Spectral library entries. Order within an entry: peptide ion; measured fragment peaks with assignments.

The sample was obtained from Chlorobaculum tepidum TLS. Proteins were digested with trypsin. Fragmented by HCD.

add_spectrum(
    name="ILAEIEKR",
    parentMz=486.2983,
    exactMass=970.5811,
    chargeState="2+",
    peakList=[
    (745.420,1000,"y6"),
    (199.180,452,"a2"),
    (858.504,316,"y7"),
    (545.340,208,"y4"),
    (674.383,199,"y5"),
    (227.175,184,"b2"),
    (303.214,179,"y2"),
    (373.214,148,"y6++"),
    (429.755,114,"y7++"),
    (226.118,78),
    (201.087,69,"int AE"),
    (432.256,68,"y3"),
    (243.133,66,"int EI"),
    (244.165,51),
    (185.128,48,"int LA"),
    (328.689,37,"y5-H2O++"),
    (201.123,36),
    (215.139,35,"int EI-CO"),
    (340.207,32),
    (314.170,31,"int LAE"),
    (240.134,29,"int EK-H2O"),
    (728.391,28,"y6-NH3"),
    (656.371,28,"y5-H2O"),
    (228.134,26),
    (183.148,26),
    (339.203,24),
    (656.473,23),
    (225.122,23,"int EI-H2O"),
    (242.149,22),
    (258.109,22),
    (198.123,22),
    (261.202,21),
    (499.339,21),
    (516.288,21),
    (211.144,20),
    (730.411,20),
    (305.714,20),
    (226.129,19),
    (427.253,19,"b4"),
    (358.295,19),
    (197.128,18),
    (446.043,18),
    (233.164,18),
    (248.383,17),
    (246.577,17),
    (183.112,16),
    (190.946,16),
    (258.144,16,"int EK"),
    (180.857,14)
]
)
Reliability: 99%

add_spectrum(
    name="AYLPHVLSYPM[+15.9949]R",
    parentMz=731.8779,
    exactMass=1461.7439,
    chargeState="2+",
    peakList=[
    (235.119,1000),
    (1051.568,888,"y9-CH4SO"),
    (207.113,671,"a2"),
    (718.388,647,"y6-CH4SO"),
    (817.456,595,"y7-CH4SO"),
    (235.107,504,"b2"),
    (782.386,397,"y6"),
    (558.287,377,"y9++"),
    (881.455,327,"y7"),
    (876.422,326),
    (1046.535,265),
    (837.435,261),
    (526.790,260,"y9-CH4SO++ M+1"),
    (1115.564,255,"y9"),
    (526.288,250,"y9-CH4SO++"),
    (605.304,231,"y5-CH4SO"),
    (477.761,222,"y8-CH4SO++"),
    (775.378,215),
    (954.516,208,"y8-CH4SO"),
    (237.135,181),
    (207.124,171),
    (669.306,169,"y5"),
    (930.498,160),
    (334.187,159,"int PHV"),
    (509.760,158,"y8++"),
    (975.493,153),
    (209.140,151),
    (447.199,122),
    (338.181,116),
    (355.209,116,"y3-CH4SO"),
    (320.161,112),
    (991.510,102),
    (310.140,102),
    (419.205,100,"y3"),
    (611.339,96),
    (935.524,94),
    (348.192,89,"b3"),
    (868.442,82),
    (963.505,80),
    (812.409,76),
    (582.308,76,"b5"),
    (1019.517,75),
    (1122.488,72),
    (235.143,71),
    (838.449,68),
    (260.197,66),
    (1024.568,66),
    (1210.657,64),
    (227.102,63),
    (1026.552,63),
    (697.371,62,"int PHVLSY"),
    (924.493,62),
    (378.706,62),
    (794.450,62,"b7"),
    (802.905,61),
    (228.135,61),
    (435.251,61),
    (681.367,60,"b6"),
    (516.294,59),
    (1002.169,59),
    (447.274,58,"int LPHV"),
    (271.141,58),
    (375.170,57),
    (376.216,57)
]
)
Reliability: 98%

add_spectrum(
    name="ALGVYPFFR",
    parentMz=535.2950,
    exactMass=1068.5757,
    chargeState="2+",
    peakList=[
    (885.461,1000,"y7"),
    (729.371,594,"y5"),
    (566.308,592,"y4"),
    (299.061,529),
    (242.149,336,"b3"),
    (185.128,322,"b2"),
    (313.223,134,"a4"),
    (415.036,131),
    (549.283,116,"y4-NH3"),
    (283.657,95,"y4++"),
    (305.161,93,"y2-NH3"),
    (828.438,92,"y6"),
    (245.129,81,"int PF"),
    (712.348,66,"y5-NH3"),
    (359.028,62),
    (356.229,56),
    (469.254,51,"y3"),
    (320.161,51,"int GVY"),
    (239.095,48),
    (217.133,47,"int PF-CO"),
    (341.218,46,"b4"),
    (392.199,38,"int PFF"),
    (729.302,37),
    (711.361,37),
    (322.188,36,"y2"),
    (282.181,34),
    (344.977,34),
    (365.189,30,"y5++"),
    (235.143,30),
    (503.106,30),
    (285.762,30),
    (406.095,28),
    (728.262,28),
    (235.107,27),
    (228.442,27),
    (226.792,26),
    (267.148,26),
    (228.134,25),
    (210.067,25),
    (199.180,24),
    (220.167,23),
    (182.393,22)
]
)
Reliability: 99%

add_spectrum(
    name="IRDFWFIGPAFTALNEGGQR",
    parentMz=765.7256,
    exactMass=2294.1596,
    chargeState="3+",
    peakList=[
    (945.474,1000,"y9"),
    (1035.541,864,"b8"),
    (865.436,815,"b6"),
    (844.427,784,"y8"),
    (773.390,766,"y7"),
    (660.306,718,"y6"),
    (417.221,637,"y4"),
    (1092.544,568,"y10"),
    (978.520,539,"b7"),
    (950.526,479,"a7"),
    (376.187,433),
    (837.442,429,"a6"),
    (1203.633,353,"b10"),
    (718.368,341,"b5"),
    (1317.654,317,"y13"),
    (228.134,275,"int LN"),
    (546.264,270,"y5"),
    (1175.638,265,"a10"),
    (1260.634,239,"y12"),
    (226.119,227,"int GPA"),
    (233.165,202,"int FI-CO"),
    (1163.581,177,"y11"),
    (261.160,176,"int FI"),
    (702.352,162),
    (1007.545,153,"a8"),
    (511.255,147),
    (200.139,146,"int LN-CO"),
    (279.098,144),
    (249.159,144),
    (231.113,143,"int FT-H2O"),
    (277.155,138),
    (690.370,132,"a5"),
    (391.197,128,"int AFTA"),
    (1019.526,125),
    (922.461,118),
    (539.252,111),
    (251.102,110),
    (1074.533,108,"y10-H2O"),
    (643.281,104,"y6-NH3"),
    (928.452,103,"y9-NH3"),
    (1322.700,103),
    (426.165,103),
    (532.285,103,"b4"),
    (201.123,102),
    (287.082,102),
    (309.156,96),
    (827.403,96,"y8-NH3"),
    (721.356,94),
    (504.281,92),
    (493.243,90),
    (268.166,80,"int IGP"),
    (249.124,80,"int FT"),
    (302.150,80),
    (360.199,79,"y3"),
    (606.330,79),
    (608.274,78),
    (392.182,76),
    (375.202,74),
    (506.227,74),
    (331.166,71),
    (185.128,71,"int AL"),
    (242.151,71),
    (345.194,70),
    (556.244,70)
]
)
Reliability: 99%